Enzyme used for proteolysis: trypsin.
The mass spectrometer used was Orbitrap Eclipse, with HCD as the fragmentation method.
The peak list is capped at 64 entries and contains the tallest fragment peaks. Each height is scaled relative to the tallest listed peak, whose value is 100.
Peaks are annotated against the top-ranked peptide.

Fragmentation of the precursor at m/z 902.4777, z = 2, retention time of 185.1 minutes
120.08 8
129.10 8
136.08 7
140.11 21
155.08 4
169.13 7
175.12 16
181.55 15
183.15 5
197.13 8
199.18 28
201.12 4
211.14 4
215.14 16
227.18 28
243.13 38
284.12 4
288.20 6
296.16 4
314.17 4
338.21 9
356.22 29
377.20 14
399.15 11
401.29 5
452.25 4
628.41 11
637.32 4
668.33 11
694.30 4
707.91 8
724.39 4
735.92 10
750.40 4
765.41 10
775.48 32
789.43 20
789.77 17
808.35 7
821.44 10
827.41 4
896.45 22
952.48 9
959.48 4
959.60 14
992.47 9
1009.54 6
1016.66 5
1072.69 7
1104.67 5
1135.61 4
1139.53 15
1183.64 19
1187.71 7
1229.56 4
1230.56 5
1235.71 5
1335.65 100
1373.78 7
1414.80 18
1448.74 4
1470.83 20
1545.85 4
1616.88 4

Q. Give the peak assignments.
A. 175.12 is y1 +R, 377.20 is y3 +AM, 694.30 is y6 +MAD, 808.35 is y7 +N, 992.47 is y8 +K[Propionyl], 1139.53 is y9 +F, 1335.65 is y11 +PV, 668.33 is y11^2, 1448.74 is y12 +I, 243.13 is b2 +EI, 356.22 is b3 +L, 338.21 is b3-18, 215.14 is a2, 120.08 is immonium F

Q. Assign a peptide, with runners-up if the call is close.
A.
- EILIPVFK[Propionyl]NMADAMR (confidence 90%)

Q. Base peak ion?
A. The m/z 1335.65 peak is y11, meaning the last 11 residues (PVFKNMADAMR), charge 1+.